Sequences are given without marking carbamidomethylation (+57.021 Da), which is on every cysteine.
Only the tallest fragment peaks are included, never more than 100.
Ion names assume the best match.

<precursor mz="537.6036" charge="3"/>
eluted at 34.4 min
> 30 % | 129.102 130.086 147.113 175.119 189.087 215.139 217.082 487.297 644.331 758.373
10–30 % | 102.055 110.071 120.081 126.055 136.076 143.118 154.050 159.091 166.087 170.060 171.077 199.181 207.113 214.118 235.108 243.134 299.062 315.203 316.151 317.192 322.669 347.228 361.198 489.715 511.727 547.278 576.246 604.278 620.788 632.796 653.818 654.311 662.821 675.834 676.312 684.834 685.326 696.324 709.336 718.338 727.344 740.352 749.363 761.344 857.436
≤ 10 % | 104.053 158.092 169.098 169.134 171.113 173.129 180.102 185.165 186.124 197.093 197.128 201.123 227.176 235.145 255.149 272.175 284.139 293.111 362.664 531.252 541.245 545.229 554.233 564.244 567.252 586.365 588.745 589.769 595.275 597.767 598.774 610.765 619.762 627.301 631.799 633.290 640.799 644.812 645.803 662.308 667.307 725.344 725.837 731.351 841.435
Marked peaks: none
Top hit: no peptide assigned
Measured neutral mass: 1609.789 Da

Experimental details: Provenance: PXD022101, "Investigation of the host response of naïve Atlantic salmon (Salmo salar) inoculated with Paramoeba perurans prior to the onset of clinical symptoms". The sample material stems from Salmo salar. Sample details: material: blood serum. Peptides were produced with trypsin as the protease. Instrument used: Q Exactive. Fragmentation used: HCD.